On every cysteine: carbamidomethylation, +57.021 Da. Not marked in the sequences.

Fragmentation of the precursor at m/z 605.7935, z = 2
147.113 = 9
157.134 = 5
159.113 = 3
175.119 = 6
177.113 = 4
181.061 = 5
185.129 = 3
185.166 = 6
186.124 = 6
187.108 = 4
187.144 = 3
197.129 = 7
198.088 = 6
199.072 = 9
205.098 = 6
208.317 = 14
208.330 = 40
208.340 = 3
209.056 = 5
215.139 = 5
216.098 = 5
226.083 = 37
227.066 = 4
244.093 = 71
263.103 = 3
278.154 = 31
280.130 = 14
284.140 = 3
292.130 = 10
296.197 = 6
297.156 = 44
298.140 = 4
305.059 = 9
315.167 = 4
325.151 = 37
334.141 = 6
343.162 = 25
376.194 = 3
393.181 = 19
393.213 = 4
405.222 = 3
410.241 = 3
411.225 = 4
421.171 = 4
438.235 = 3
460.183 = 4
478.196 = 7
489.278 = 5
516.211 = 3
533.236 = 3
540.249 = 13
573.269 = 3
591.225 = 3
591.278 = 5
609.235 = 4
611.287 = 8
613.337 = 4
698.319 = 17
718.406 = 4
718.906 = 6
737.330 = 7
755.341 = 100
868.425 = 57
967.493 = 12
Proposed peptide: ENVLGSAFDMK [very strong, 99%]
Mods: none
Error: +2.0 ppm
Backbone bonds with an ion: 9 of 10
Protein's organism: Mus musculus
Neutral mass: 1209.572 Da
Order not fixed by the main ion series: E1-N2
Peak labels:
y7: 755.341
b2: 244.093
y8: 868.425
b3-H2O: 325.151
b2-H2O: 226.083
y2: 278.154
b3: 343.162
y3: 393.181
y6: 698.319
y4: 540.249
y9: 967.493
y1: 147.113
y5: 611.287
y7-H2O: 737.330
internal AFD: 334.141
a2: 216.098
internal SAFD: 421.171
a3: 315.167
b2-NH3: 227.066
b4-H2O: 438.235
internal FD: 263.103

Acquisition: The specimen is from Mus musculus. For digestion, trypsin was used. Instrument = Q Exactive HF; fragmentation = HCD.